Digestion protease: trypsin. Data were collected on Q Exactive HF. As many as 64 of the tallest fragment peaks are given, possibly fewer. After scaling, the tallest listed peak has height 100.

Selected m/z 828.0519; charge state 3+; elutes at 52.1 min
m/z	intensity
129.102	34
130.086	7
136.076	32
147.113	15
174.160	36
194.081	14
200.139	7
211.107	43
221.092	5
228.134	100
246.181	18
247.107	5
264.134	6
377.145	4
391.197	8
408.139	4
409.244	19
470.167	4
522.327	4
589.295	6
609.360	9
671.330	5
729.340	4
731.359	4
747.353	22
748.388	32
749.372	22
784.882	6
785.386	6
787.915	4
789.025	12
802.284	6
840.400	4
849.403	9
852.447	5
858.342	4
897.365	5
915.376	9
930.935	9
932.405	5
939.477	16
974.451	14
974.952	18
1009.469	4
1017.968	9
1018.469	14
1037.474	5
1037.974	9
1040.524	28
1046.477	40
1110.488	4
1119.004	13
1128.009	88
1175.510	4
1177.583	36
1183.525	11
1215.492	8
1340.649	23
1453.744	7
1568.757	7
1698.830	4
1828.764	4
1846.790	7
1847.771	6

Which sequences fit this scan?
1. VQYGSSYEDLYHTSNESLYVK (prob. 99%)

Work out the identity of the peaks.
* 228.134 = b2
* 1128.009 = y19²⁺
* 211.107 = b2-NH3
* 1046.477 = y18²⁺
* 1177.583 = y10
* 129.102 = y1-H2O
* 136.076 = immonium Y
* 1040.524 = y9
* 1340.649 = y11
* 409.244 = y3
* 246.181 = y2
* 974.952 = y16²⁺+i
* 939.477 = y8
* 147.113 = y1
* 1018.469 = y17²⁺+i
* 974.451 = y16²⁺
* 1183.525 = y20-NH3²⁺
* 609.360 = y5
* 930.935 = y15²⁺
* 1017.968 = y17²⁺
* 849.403 = y14²⁺
* 1037.974 = y18-NH3²⁺
* 391.197 = b3
* 1568.757 = y13
* 200.139 = a2
* 130.086 = y1-NH3
* 589.295 = y10²⁺
* 785.386 = y13²⁺+i
* 784.882 = y13²⁺
* 852.447 = y7
* 897.365 = b8-NH3
* 221.092 = YG internal
* 408.139 = YED internal
* 840.400 = y14-H2O²⁺
* 522.327 = y4

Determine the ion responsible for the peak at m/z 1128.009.
m/z 1128.009, ion y19²⁺, the last 19 residues (YGSSYEDLYHTSNESLYVK), charge 2+.